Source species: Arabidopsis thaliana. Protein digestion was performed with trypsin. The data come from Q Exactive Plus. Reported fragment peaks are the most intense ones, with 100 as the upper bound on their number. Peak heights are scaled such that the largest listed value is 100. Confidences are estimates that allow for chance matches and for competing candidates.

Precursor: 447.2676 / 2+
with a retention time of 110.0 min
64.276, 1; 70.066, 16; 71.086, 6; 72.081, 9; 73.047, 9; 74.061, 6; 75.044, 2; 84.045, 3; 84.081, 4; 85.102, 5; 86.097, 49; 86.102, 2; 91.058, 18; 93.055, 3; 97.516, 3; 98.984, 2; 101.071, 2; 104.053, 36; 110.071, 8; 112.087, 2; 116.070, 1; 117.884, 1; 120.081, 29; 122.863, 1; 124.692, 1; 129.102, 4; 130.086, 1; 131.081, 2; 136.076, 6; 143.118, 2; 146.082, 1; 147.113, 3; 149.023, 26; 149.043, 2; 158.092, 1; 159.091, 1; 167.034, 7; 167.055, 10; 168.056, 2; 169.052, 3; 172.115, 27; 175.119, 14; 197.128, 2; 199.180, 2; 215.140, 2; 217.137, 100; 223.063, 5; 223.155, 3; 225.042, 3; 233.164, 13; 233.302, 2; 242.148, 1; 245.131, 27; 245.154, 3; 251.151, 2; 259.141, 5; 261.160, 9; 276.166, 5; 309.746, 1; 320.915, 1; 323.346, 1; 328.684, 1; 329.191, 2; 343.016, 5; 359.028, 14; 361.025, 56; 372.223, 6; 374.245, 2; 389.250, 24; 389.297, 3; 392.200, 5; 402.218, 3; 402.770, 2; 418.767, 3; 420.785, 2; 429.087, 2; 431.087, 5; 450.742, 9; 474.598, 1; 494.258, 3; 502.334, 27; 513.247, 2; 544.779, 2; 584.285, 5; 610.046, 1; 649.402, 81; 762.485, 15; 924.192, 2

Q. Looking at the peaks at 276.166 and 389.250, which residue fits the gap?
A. The observed gap, 113.084, agrees with the residue mass of leucine or isoleucine (L/I), 113.084.

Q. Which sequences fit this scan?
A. MLFILTR
Confidence: 0.99

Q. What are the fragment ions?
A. 74.061 immonium T; 86.097 immonium L/I; 104.053 immonium M; 112.087 immonium R-NH3; 120.081 immonium F; 158.092 y1-NH3; 175.119 y1; 197.128 int. LT-H2O; 215.140 int. LT; 217.137 a2; 233.164 int. LF-CO; 245.131 b2; 259.141 y2-NH3; 261.160 int. LF; 276.166 y2; 372.223 y3-NH3; 374.245 int. LFI; 389.250 y3; 392.200 b3; 502.334 y4; 649.402 y5; 762.485 y6